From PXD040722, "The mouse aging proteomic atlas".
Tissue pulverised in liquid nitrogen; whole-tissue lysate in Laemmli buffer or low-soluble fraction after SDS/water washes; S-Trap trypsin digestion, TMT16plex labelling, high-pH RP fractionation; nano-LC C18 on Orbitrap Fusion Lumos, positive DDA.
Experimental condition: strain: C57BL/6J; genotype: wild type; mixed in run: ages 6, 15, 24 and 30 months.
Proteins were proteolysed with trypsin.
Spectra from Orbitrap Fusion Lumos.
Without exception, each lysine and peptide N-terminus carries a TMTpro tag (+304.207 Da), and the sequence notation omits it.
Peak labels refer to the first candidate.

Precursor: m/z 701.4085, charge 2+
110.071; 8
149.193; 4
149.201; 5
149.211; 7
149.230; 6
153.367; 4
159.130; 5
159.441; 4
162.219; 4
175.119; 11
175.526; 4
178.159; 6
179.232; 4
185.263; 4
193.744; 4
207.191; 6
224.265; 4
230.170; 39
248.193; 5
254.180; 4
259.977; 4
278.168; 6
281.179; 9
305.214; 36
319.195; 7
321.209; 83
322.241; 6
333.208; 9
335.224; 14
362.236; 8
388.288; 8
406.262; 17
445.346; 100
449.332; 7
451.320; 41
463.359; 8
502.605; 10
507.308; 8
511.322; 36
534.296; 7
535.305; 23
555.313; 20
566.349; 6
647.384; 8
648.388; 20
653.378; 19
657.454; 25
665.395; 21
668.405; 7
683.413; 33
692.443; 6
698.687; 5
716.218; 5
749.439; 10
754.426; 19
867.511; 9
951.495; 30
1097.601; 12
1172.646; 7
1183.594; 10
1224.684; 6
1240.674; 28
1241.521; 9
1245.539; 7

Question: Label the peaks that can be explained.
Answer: 451.32 y1, 566.35 y2, 653.38 y3, 754.43 y4, 867.51 y5, 406.26 b1, 535.31 b2, 648.39 b3, 749.44 b4, 951.50 b6, 507.31 a2, 305.21 tag ion

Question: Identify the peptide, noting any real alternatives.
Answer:
1) TELTSDK - 0.99